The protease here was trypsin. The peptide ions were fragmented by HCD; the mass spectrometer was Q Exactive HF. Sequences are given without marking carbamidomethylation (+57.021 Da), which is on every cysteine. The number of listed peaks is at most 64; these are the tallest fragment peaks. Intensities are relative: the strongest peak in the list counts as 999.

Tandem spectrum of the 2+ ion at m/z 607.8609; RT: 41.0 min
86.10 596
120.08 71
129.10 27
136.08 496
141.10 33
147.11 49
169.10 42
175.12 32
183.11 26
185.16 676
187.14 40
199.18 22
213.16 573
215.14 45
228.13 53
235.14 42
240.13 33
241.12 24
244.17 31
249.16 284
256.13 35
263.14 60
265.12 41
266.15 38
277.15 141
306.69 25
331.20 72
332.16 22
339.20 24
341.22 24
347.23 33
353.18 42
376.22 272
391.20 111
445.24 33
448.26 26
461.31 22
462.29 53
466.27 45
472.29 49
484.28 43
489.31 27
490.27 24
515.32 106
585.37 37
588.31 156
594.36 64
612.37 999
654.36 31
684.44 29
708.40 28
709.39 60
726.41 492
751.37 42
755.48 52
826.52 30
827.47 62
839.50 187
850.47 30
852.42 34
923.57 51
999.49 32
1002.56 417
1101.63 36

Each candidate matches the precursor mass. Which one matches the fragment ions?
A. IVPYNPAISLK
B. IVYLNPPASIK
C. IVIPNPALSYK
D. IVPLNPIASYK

B, IVYLNPPASIK. Matching the b and y ions to the spectrum gives 5 for A, 12 for B, 5 for C and 4 for D.

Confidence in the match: 99%
Peaks accounted for:
86.10 → imm. L/I
129.10 → y1-18
136.08 → imm. Y
141.10 → int(PA-28)
147.11 → y1
169.10 → int(PA)
185.16 → a2
213.16 → b2
228.13 → int(LN)
235.14 → int(VY-28)
249.16 → y5-18^2+
256.13 → int(PAS)
263.14 → int(VY)
266.15 → int(PPA)
277.15 → int(YL)
306.69 → y6^2+
347.23 → y3
353.18 → int(PPAS)
376.22 → b3
391.20 → int(YLN)
461.31 → a4
466.27 → int(PPASI)
489.31 → b4
490.27 → int(VYLN)
515.32 → y5
594.36 → y6-18
612.37 → y6
708.40 → y7-18
709.39 → y7-17
726.41 → y7
839.50 → y8
1002.56 → y9
1101.63 → y10